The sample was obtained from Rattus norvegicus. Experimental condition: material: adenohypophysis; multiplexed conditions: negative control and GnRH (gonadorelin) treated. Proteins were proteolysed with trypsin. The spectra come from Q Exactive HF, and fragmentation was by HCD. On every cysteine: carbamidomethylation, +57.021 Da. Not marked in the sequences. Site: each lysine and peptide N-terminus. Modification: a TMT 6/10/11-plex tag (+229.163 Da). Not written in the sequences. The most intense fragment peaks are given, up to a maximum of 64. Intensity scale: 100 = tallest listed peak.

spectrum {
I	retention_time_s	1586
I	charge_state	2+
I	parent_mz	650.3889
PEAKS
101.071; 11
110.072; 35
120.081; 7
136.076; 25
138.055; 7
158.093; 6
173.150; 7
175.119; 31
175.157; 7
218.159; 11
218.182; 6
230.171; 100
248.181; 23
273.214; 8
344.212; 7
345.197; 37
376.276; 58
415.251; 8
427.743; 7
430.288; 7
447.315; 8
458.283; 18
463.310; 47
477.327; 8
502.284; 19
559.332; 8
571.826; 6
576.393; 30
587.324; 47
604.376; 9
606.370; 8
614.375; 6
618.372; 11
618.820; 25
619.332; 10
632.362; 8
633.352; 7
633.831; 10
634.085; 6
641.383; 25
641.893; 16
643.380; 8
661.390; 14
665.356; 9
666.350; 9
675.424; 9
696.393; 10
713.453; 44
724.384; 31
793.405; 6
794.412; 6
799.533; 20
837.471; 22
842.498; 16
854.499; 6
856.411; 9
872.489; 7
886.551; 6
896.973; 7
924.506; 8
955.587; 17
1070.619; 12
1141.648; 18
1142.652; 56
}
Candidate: DLEHLSK
Estimated confidence: 0.99
Competing matches: none
Modifications: only the fixed ones; Elemental formula: C52[13C]8H100N12[15N]2O17; Calculated monoisotopic mass: 1298.7600 Da; Precursor mass error: +2.5 ppm; Cleavages seen: 6 of 6; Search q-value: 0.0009; Protein match: Protein disulfide-isomerase A4 (Pdia4, P38659); Residues the ladder does not order: none
Marked peaks: y1+ 376.276, y2+ 463.310, y3+ 576.393, y4+ 713.453, y5+ 842.498, y6+ 955.587, b1+ 345.197, b2+ 458.283, b3+ 587.324, b4+ 724.384, b5+ 837.471, b6+ 924.506, a2+ 430.288, a3+ 559.332, a4+ 696.393, precursor-H2O++ 641.383, imm H 110.072, whole tag 230.171